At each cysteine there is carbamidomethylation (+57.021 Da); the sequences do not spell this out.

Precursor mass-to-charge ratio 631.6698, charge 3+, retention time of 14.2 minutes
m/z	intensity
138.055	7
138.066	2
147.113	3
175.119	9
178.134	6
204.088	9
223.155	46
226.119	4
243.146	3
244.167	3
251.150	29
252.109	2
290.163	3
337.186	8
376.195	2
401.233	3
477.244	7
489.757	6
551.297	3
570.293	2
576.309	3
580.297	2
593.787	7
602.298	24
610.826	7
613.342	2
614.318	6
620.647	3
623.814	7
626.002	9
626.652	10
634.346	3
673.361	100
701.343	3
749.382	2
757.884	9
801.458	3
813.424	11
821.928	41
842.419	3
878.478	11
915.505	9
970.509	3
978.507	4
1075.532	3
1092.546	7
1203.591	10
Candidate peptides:
1) HIKLENNENKPVTNSR, probability 0.99
Calculated mass: 1891.9864 Da
Mass error: +0.6 ppm
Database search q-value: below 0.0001
Measured neutral mass: 1891.988 Da
Peaks accounted for:
mz,ion
175.119,y1 +R
376.195,y3 +NS
477.244,y4 +T
576.309,y5 +V
673.361,y6 +P
337.186,y6++
801.458,y7 +K
401.233,y7++
915.505,y8 +N
701.343,y12++
757.884,y13++ +L
821.928,y14++ +K
878.478,y15++ +I
251.150,b2 +HI
978.507,b8
489.757,b8++
1092.546,b9 +N
610.826,b10++ +K
749.382,y13-NH3++
813.424,y14-NH3++
1075.532,b9-NH3
223.155,a2
626.002,prec-NH3+++
243.146,internal-NK

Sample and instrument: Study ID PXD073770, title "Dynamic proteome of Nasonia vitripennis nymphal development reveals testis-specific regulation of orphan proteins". The sample was sourced from Nasonia vitripennis. Proteins were proteolysed with trypsin. Instrument = Q Exactive HF.